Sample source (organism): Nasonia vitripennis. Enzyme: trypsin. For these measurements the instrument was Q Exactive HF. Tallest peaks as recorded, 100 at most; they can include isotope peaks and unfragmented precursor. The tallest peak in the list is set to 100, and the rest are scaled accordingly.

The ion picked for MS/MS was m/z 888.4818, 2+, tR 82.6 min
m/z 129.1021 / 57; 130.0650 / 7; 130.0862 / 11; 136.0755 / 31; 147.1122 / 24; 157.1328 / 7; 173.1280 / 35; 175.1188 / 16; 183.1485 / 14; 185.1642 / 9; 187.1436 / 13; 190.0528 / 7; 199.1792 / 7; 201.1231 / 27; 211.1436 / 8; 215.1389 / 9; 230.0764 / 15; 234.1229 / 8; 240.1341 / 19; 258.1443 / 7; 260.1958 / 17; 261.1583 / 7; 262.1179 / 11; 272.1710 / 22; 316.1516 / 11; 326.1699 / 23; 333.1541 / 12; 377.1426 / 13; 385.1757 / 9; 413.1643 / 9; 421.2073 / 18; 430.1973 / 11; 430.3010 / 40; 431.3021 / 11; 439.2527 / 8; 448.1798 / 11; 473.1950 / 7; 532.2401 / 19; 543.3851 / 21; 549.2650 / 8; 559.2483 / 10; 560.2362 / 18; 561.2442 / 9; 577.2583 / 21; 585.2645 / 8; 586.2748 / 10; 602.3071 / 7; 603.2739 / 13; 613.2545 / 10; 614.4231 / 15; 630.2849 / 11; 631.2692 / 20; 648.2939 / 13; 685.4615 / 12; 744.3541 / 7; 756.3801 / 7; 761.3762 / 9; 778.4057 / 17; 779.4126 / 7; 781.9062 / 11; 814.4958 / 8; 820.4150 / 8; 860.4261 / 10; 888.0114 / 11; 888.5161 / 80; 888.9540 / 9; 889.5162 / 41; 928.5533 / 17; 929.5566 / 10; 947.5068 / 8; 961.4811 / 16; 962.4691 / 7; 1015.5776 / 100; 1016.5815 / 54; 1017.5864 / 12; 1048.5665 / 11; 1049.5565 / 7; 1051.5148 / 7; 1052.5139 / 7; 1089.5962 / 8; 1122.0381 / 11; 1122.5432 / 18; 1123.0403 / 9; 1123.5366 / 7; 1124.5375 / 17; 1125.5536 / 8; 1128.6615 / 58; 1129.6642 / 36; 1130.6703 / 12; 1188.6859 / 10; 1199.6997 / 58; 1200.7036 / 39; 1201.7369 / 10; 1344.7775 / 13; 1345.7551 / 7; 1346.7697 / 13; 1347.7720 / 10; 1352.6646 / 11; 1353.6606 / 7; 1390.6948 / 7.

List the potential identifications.
SLDNFAISNEAAIGLLK [0.99]

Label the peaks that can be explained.
1015.5776 is y10+; 1128.6615 is y11+; 1199.6997 is y12+; 129.1021 is y1-H2O+; 1016.5815 is y10+ isotope; 430.3010 is y4+; 1200.7036 is y12+ isotope; 1129.6642 is y11+ isotope; 173.1280 is a2+; 201.1231 is b2+; 147.1122 is y1+; 543.3851 is y5+; 577.2583 is b5+; 631.2692 is b6-NH3+; 560.2362 is b5-NH3+; 928.5533 is y9+; 260.1958 is y2+; 614.4231 is y6+; 230.0764 is internal DN; 1346.7697 is y13+; 377.1426 is internal DNF; 648.2939 is b6+; 1017.5864 is y10+ 2nd isotope; 685.4615 is y7+; 1130.6703 is y11+ 2nd isotope; 333.1541 is internal NFA; 630.2849 is b6-H2O+; 130.0862 is y1-NH3+; 262.1179 is internal NF; 430.1973 is b4+; 316.1516 is b3+; 431.3021 is y4+ isotope; 448.1798 is internal DNFA; 929.5566 is y9+ isotope; 1347.7720 is y13+ isotope; 559.2483 is b5-H2O+; 413.1643 is b4-NH3+; 761.3762 is b7+; 561.2442 is b5-NH3+ isotope; 814.4958 is y8+; 234.1229 is internal NF-CO; 549.2650 is a5+; 744.3541 is b7-NH3+; 962.4691 is b9+

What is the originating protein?
Transportin-3 (100118891, A0A7M7G4E1), residues 569 to 585.